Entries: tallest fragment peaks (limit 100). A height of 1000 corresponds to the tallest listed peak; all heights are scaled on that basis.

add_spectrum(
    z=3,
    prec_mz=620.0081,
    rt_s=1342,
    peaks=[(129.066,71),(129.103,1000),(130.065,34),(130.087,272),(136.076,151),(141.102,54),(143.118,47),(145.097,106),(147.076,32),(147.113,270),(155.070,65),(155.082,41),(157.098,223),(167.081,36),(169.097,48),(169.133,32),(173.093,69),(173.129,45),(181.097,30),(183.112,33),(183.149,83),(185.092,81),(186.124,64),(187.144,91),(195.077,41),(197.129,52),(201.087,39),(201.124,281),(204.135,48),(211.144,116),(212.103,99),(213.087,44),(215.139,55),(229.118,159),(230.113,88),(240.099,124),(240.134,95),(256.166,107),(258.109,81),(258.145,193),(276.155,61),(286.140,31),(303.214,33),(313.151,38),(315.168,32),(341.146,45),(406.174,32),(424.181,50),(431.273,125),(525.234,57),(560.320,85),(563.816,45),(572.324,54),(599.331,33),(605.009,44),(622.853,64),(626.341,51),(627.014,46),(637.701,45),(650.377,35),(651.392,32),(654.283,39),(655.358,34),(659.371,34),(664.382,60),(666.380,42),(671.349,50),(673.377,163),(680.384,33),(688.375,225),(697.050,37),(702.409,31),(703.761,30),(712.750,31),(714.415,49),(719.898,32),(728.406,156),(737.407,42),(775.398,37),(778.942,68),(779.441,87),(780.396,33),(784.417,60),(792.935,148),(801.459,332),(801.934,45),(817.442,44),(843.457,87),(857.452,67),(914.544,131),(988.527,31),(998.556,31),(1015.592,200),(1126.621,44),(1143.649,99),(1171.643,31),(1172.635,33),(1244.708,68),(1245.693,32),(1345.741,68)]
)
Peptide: GVVEQTTQTIIQEQRK
Estimated probability: 99%
Chemical formula: C78H136N24O28 | Calculated monoisotopic mass: 1856.9956 Da | Taxon: Nitrospira moscoviensis | Precursor neutral mass: 1857.002 Da | Residues the ladder does not order: G1-V2
Peak annotations:
mz,ion
129.103,a2
801.459,y6
201.124,int(VE-CO)
130.087,y1-NH3
147.113,y1
688.375,y5
157.098,b2
1015.592,y8
673.377,y11^2
229.118,int(VE)
728.406,y12-H2O^2
914.544,y7
431.273,y3
240.099,int(EQ-H2O)
256.166,b3
1143.649,y9
212.103,int(QT-H2O)
187.144,int(TI-CO)
230.113,int(QT)
560.320,y4
258.109,int(EQ)
1244.708,y10
1345.741,y11
622.853,y10^2
215.139,int(TI)
572.324,y9^2
197.129,int(TI-H2O)
671.349,y5-NH3
801.934,y13^2
563.816,y9-NH3^2
1126.621,y9-NH3
737.407,y12^2
303.214,y2
998.556,y8-NH3

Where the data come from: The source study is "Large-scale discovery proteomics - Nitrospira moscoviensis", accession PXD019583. Origin (species): Nitrospira moscoviensis. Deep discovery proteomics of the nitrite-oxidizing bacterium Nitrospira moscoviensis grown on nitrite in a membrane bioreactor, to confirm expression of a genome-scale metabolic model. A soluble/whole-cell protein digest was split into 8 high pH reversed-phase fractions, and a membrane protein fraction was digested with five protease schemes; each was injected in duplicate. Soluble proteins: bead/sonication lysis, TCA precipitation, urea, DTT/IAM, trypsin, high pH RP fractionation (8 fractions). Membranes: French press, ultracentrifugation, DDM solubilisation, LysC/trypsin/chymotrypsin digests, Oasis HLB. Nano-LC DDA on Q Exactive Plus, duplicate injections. Conditions of this sample: strain: M-1; genome: NZ_CP011801.1; material: cells; medium: NOB mineral salts medium with nitrite; setting: membrane bioreactor, steady state; extract: membrane protein fraction (DDM solubilised). Protease: trypsin.